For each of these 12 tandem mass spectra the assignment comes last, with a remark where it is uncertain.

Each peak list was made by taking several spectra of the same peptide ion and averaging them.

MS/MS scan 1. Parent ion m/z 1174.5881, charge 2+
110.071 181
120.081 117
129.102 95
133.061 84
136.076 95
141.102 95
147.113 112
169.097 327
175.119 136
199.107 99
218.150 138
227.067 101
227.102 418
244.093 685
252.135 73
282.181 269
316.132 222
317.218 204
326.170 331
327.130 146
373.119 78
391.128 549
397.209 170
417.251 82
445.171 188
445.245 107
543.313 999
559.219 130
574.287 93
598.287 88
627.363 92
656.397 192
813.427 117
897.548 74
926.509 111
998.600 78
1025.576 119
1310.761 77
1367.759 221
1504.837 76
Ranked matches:
1) DQM[+15.9949]PALYEGSEITGALLPEVAK (0.90)
Peak labels:
110.071 181 none
120.081 117 none
129.102 95 y(1)-H2O
133.061 84 none
136.076 95 immonium Y
141.102 95 int. PA-CO
147.113 112 y(1)
169.097 327 int. PA
175.119 136 none
199.107 99 int. PE-CO
218.150 138 y(2)
227.067 101 b(2)-NH3
227.102 418 int. PE
244.093 685 b(2)
252.135 73 none
282.181 269 int. PAL
316.132 222 int. M[+15.9949]PA
317.218 204 y(3)
326.170 331 int. PEV
327.130 146 b(3)-CH4SO
373.119 78 b(3)-H2O
391.128 549 b(3)
397.209 170 int. PEVA
417.251 82 none
445.171 188 none
445.245 107 int. PALY
543.313 999 y(5)
559.219 130 b(5)
574.287 93 int. PALYE
598.287 88 none
627.363 92 none
656.397 192 y(6)
813.427 117 none
897.548 74 y(9)
926.509 111 none
998.600 78 none
1025.576 119 none
1310.761 77 none
1367.759 221 none
1504.837 76 none

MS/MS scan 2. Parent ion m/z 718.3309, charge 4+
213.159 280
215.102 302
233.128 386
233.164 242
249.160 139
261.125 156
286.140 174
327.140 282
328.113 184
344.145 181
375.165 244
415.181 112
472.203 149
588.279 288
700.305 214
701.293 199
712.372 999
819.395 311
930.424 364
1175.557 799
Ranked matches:
1) DVEAGLDPDVPYNYFPHNDPQNTPR (0.90)
Peak labels:
213.159 280 none
215.102 302 b(2)
233.128 386 int. PY-CO
233.164 242 none
249.160 139 none
261.125 156 int. PY
286.140 174 int. GLD
327.140 282 none
328.113 184 int. DPD
344.145 181 b(3)
375.165 244 int. PYN
415.181 112 b(4)
472.203 149 b(5)
588.279 288 y(10)²⁺
700.305 214 none
701.293 199 none
712.372 999 y(6)
819.395 311 none
930.424 364 y(15)²⁺
1175.557 799 y(10)

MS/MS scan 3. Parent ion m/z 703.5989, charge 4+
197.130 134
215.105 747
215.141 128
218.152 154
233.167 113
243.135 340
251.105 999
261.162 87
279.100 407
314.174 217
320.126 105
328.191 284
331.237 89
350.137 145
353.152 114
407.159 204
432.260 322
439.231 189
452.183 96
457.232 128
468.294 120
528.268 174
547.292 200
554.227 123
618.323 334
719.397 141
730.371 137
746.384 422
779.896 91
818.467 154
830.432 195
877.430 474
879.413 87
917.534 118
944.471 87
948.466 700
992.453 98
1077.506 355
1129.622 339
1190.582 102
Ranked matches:
1) DYAGFPVGGQFLVSEN[+0.9840]PDVVNHHLAK (0.85)
2) DYAGFPVGGQ[+0.9840]FLVSENPDVVNHHLAK (0.05)
Peak labels, assuming the first:
197.130 134 none
215.105 747 none
215.141 128 none
218.152 154 y(2)
233.167 113 none
243.135 340 none
251.105 999 a(2)
261.162 87 none
279.100 407 b(2)
314.174 217 int. DVV
320.126 105 none
328.191 284 none
331.237 89 y(3)
350.137 145 b(3)
353.152 114 none
407.159 204 b(4)
432.260 322 none
439.231 189 int. PVGGQ
452.183 96 none
457.232 128 none
468.294 120 y(4)
528.268 174 none
547.292 200 none
554.227 123 b(5)
618.323 334 none
719.397 141 y(6)
730.371 137 none
746.384 422 none
779.896 91 none
818.467 154 y(7)
830.432 195 none
877.430 474 none
879.413 87 none
917.534 118 y(8)
944.471 87 none
948.466 700 none
992.453 98 b(10)
1077.506 355 none
1129.622 339 y(10)
1190.582 102 none

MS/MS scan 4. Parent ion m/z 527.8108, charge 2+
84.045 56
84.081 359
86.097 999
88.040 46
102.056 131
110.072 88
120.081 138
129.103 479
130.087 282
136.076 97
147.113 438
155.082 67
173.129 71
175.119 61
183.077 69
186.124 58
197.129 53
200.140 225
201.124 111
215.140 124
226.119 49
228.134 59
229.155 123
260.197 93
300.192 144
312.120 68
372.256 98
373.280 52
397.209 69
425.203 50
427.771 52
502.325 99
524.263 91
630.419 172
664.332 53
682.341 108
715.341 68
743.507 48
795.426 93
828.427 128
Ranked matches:
1) E[-18.0106]AEIKELLK (0.99)
Peak labels:
84.045 56 a(1)
84.081 359 immonium K-NH3
86.097 999 immonium L/I
88.040 46 none
102.056 131 immonium E
110.072 88 none
120.081 138 none
129.103 479 y(1)-H2O
130.087 282 y(1)-NH3
136.076 97 none
147.113 438 y(1)
155.082 67 a(2)
173.129 71 none
175.119 61 none
183.077 69 b(2)
186.124 58 none
197.129 53 none
200.140 225 none
201.124 111 none
215.140 124 none
226.119 49 none
228.134 59 none
229.155 123 none
260.197 93 y(2)
300.192 144 none
312.120 68 b(3)
372.256 98 y(6)²⁺
373.280 52 y(3)
397.209 69 a(4)
425.203 50 b(4)
427.771 52 y(7)-H2O²⁺
502.325 99 y(4)
524.263 91 none
630.419 172 y(5)
664.332 53 b(6)-H2O
682.341 108 b(6)
715.341 68 none
743.507 48 y(6)
795.426 93 b(7)
828.427 128 none

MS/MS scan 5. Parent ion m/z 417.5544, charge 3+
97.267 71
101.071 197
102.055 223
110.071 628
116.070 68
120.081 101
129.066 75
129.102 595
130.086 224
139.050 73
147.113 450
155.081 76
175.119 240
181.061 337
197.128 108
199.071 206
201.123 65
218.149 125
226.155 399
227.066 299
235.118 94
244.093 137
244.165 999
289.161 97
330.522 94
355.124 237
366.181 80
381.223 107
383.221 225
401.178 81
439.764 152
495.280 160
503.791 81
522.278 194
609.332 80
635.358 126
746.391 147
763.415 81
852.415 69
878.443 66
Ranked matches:
1) EDQIREVHPK (0.99)
Peak labels:
97.267 71 none
101.071 197 immonium Q
102.055 223 a(1)
110.071 628 immonium H
116.070 68 none
120.081 101 none
129.066 75 none
129.102 595 y(1)-H2O
130.086 224 y(1)-NH3
139.050 73 none
147.113 450 y(1)
155.081 76 none
175.119 240 none
181.061 337 none
197.128 108 none
199.071 206 none
201.123 65 none
218.149 125 none
226.155 399 y(2)-H2O
227.066 299 b(2)-H2O
235.118 94 int. HP
244.093 137 int. DQ
244.165 999 y(2)
289.161 97 none
330.522 94 none
355.124 237 b(3)-H2O
366.181 80 int. EVH
381.223 107 y(3)
383.221 225 y(6)²⁺
401.178 81 none
439.764 152 y(7)²⁺
495.280 160 y(8)-NH3²⁺
503.791 81 y(8)²⁺
522.278 194 int. REVH
609.332 80 y(5)
635.358 126 none
746.391 147 none
763.415 81 none
852.415 69 b(7)-H2O
878.443 66 none

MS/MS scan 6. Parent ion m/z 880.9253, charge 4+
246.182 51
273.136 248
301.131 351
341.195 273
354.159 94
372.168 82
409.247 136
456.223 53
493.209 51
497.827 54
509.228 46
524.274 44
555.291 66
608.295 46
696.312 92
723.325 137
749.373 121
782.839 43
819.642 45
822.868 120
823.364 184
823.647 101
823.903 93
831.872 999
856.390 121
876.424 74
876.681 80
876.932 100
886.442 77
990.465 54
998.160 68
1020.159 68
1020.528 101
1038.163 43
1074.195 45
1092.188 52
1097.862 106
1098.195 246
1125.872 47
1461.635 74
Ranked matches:
1) ELEEAVM[+15.9949]SDRDTGAAAEPRAPVVTIM[+15.9949]GHVDHGK (0.60)
Peak labels:
246.182 51 none
273.136 248 none
301.131 351 none
341.195 273 y(3)
354.159 94 none
372.168 82 none
409.247 136 none
456.223 53 y(4)
493.209 51 none
497.827 54 none
509.228 46 none
524.274 44 none
555.291 66 y(5)
608.295 46 none
696.312 92 none
723.325 137 none
749.373 121 y(7)
782.839 43 none
819.642 45 none
822.868 120 b(16)-H2O²⁺
823.364 184 b(16)-NH3²⁺
823.647 101 none
823.903 93 none
831.872 999 b(16)²⁺
856.390 121 none
876.424 74 precursor-H2O⁴⁺
876.681 80 precursor-NH3⁴⁺
876.932 100 precursor-NH3⁴⁺+i
886.442 77 none
990.465 54 none
998.160 68 none
1020.159 68 none
1020.528 101 none
1038.163 43 none
1074.195 45 none
1092.188 52 none
1097.862 106 none
1098.195 246 none
1125.872 47 none
1461.635 74 none

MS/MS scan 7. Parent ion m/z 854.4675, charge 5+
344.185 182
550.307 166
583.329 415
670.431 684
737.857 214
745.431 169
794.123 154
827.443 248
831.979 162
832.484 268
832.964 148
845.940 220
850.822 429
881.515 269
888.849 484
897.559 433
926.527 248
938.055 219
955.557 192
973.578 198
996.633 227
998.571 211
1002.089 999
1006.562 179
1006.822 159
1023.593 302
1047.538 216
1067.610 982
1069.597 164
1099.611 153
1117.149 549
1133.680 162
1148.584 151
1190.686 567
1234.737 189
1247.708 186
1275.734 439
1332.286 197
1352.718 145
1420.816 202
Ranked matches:
1) DMGGGFLQKLTEGASILGLFVMGALVNKWTHVNIPLVVSR (0.90)
Peak labels:
344.185 182 int. LTE
550.307 166 none
583.329 415 none
670.431 684 y(6)
737.857 214 b(15)-H2O²⁺
745.431 169 none
794.123 154 y(21)³⁺
827.443 248 none
831.979 162 y(14)²⁺
832.484 268 y(14)²⁺+i
832.964 148 none
845.940 220 none
850.822 429 y(23)³⁺
881.515 269 y(15)²⁺
888.849 484 none
897.559 433 y(8)
926.527 248 none
938.055 219 y(16)²⁺
955.557 192 none
973.578 198 y(17)²⁺
996.633 227 y(9)
998.571 211 none
1002.089 999 y(18)²⁺
1006.562 179 none
1006.822 159 none
1023.593 302 none
1047.538 216 b(10)
1067.610 982 y(19)²⁺
1069.597 164 none
1099.611 153 none
1117.149 549 y(20)²⁺
1133.680 162 y(10)
1148.584 151 b(11)
1190.686 567 y(21)²⁺
1234.737 189 y(11)
1247.708 186 none
1275.734 439 y(23)²⁺
1332.286 197 y(24)²⁺
1352.718 145 none
1420.816 202 y(12)

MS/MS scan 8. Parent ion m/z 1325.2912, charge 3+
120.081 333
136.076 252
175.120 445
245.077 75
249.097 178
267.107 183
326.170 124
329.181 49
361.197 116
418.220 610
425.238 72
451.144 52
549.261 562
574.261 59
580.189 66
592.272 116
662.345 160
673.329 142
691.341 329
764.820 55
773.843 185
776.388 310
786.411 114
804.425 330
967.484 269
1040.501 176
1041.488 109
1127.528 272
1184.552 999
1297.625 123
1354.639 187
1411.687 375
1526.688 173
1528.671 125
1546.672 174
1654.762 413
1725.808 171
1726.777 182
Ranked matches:
1) EHPDLVLYN[+0.9840]GYDEIFASGLLAGADGGIGSTYN[+0.9840]IMGWR (0.90)
Peak labels:
120.081 333 immonium F
136.076 252 immonium Y
175.120 445 y(1)
245.077 75 int. DE
249.097 178 b(2)-H2O
267.107 183 b(2)
326.170 124 int. PDL
329.181 49 int. ASGL
361.197 116 y(2)
418.220 610 y(3)
425.238 72 int. PDLV
451.144 52 int. N[+0.9840]GYD
549.261 562 y(4)
574.261 59 b(5)-H2O
580.189 66 none
592.272 116 b(5)
662.345 160 y(5)
673.329 142 b(6)-H2O
691.341 329 b(6)
764.820 55 none
773.843 185 b(13)²⁺
776.388 310 none
786.411 114 b(7)-H2O
804.425 330 b(7)
967.484 269 b(8)
1040.501 176 y(21)-NH3²⁺
1041.488 109 y(8)
1127.528 272 none
1184.552 999 none
1297.625 123 none
1354.639 187 none
1411.687 375 none
1526.688 173 none
1528.671 125 b(13)-H2O
1546.672 174 b(13)
1654.762 413 none
1725.808 171 none
1726.777 182 y(17)

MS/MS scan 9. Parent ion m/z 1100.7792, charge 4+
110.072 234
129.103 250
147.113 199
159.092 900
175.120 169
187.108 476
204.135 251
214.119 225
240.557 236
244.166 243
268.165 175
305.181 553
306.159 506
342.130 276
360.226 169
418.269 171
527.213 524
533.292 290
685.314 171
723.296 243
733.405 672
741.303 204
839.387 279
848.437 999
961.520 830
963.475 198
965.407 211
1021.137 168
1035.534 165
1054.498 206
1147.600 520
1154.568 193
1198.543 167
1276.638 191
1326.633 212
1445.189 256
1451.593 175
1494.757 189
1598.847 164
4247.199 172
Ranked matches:
1) DVPDENAVN[+0.9840]VMLDPGLAFGTGTHPTTSLC[+57.0215]LQ[+0.9840]WLDSLDLTGK (0.85)
2) DVPDEN[+0.9840]AVN[+0.9840]VMLDPGLAFGTGTHPTTSLC[+57.0215]LQWLDSLDLTGK (0.05)
Peak labels, assuming the first:
110.072 234 immonium H
129.103 250 y(1)-H2O
147.113 199 y(1)
159.092 900 immonium W
175.120 169 none
187.108 476 a(2)
204.135 251 y(2)
214.119 225 none
240.557 236 none
244.166 243 none
268.165 175 int. PGL
305.181 553 y(3)
306.159 506 none
342.130 276 int. PDE
360.226 169 none
418.269 171 y(4)
527.213 524 int. PDENA
533.292 290 y(5)
685.314 171 none
723.296 243 b(7)-H2O
733.405 672 y(7)
741.303 204 b(7)
839.387 279 none
848.437 999 y(8)
961.520 830 y(9)
963.475 198 none
965.407 211 none
1021.137 168 none
1035.534 165 none
1054.498 206 none
1147.600 520 y(10)
1154.568 193 none
1198.543 167 none
1276.638 191 y(11)
1326.633 212 none
1445.189 256 none
1451.593 175 none
1494.757 189 none
1598.847 164 none
4247.199 172 none

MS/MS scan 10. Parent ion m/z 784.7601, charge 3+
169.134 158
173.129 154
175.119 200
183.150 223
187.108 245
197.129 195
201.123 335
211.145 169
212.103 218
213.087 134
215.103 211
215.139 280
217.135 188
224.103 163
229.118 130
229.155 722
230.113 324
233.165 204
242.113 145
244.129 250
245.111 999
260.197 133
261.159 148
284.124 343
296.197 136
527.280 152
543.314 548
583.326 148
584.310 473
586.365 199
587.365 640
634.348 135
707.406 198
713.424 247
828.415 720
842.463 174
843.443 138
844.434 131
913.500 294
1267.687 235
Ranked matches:
1) DVSLQGSTLALPGSLAEGLPGEIK (0.90)
Peak labels:
169.134 158 none
173.129 154 none
175.119 200 none
183.150 223 none
187.108 245 a(2)
197.129 195 none
201.123 335 none
211.145 169 none
212.103 218 none
213.087 134 none
215.103 211 b(2)
215.139 280 none
217.135 188 none
224.103 163 int. PGS-H2O
229.118 130 none
229.155 722 none
230.113 324 none
233.165 204 none
242.113 145 int. PGS
244.129 250 none
245.111 999 none
260.197 133 y(2)
261.159 148 none
284.124 343 b(3)-H2O
296.197 136 none
527.280 152 none
543.314 548 y(5)
583.326 148 none
584.310 473 none
586.365 199 none
587.365 640 none
634.348 135 y(13)²⁺
707.406 198 none
713.424 247 y(7)
828.415 720 none
842.463 174 y(8)
843.443 138 none
844.434 131 none
913.500 294 y(9)
1267.687 235 y(13)

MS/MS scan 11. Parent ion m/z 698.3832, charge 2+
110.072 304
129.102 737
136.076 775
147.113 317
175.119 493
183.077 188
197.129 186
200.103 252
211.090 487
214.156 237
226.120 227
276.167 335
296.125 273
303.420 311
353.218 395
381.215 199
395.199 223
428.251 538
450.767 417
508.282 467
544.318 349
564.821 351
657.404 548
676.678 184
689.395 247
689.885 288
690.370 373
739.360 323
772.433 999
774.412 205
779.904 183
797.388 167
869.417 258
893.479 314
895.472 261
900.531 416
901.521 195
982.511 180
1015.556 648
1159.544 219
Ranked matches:
1) E[-18.0106]GVIN[+0.9840]KDINGVVR (0.99)
Peak labels:
110.072 304 none
129.102 737 none
136.076 775 none
147.113 317 none
175.119 493 y(1)
183.077 188 none
197.129 186 none
200.103 252 none
211.090 487 none
214.156 237 none
226.120 227 none
276.167 335 none
296.125 273 none
303.420 311 none
353.218 395 a(4)
381.215 199 b(4)
395.199 223 none
428.251 538 none
450.767 417 y(8)²⁺
508.282 467 y(9)²⁺
544.318 349 y(5)
564.821 351 y(10)²⁺
657.404 548 y(6)
676.678 184 none
689.395 247 none
689.885 288 none
690.370 373 none
739.360 323 b(7)
772.433 999 y(7)
774.412 205 none
779.904 183 none
797.388 167 none
869.417 258 none
893.479 314 none
895.472 261 none
900.531 416 y(8)
901.521 195 y(8)+i
982.511 180 none
1015.556 648 y(9)
1159.544 219 none

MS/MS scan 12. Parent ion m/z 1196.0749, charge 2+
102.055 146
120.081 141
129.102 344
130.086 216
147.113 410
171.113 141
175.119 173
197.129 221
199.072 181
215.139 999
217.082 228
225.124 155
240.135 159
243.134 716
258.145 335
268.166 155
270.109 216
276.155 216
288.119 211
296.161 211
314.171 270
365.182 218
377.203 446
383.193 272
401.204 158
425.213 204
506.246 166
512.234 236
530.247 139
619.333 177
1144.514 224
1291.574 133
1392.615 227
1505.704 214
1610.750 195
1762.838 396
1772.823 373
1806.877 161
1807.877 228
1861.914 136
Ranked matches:
1) ELASEVGSLLTYEATADLETEK and a sodium ion in place of a proton (+21.982 Da), position not fixed by the fragments (0.99)
Peak labels:
102.055 146 a(1)
120.081 141 none
129.102 344 y(1)-H2O
130.086 216 y(1)-NH3
147.113 410 y(1)
171.113 141 none
175.119 173 none
197.129 221 none
199.072 181 int. SE-H2O
215.139 999 a(2)
217.082 228 int. SE
225.124 155 b(2)-H2O
240.135 159 none
243.134 716 b(2)
258.145 335 y(2)-H2O
268.166 155 none
270.109 216 int. ASE-H2O
276.155 216 y(2)
288.119 211 int. ASE
296.161 211 b(3)-H2O
314.171 270 b(3)
365.182 218 none
377.203 446 y(3)
383.193 272 b(4)-H2O
401.204 158 b(4)
425.213 204 none
506.246 166 y(4)
512.234 236 b(5)-H2O
530.247 139 b(5)
619.333 177 y(5)
1144.514 224 none
1291.574 133 y(11)
1392.615 227 y(12)
1505.704 214 y(13)
1610.750 195 none
1762.838 396 y(16)
1772.823 373 b(17)
1806.877 161 none
1807.877 228 none
1861.914 136 y(17)

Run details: The sample was taken from Escherichia coli. These are HCD spectra.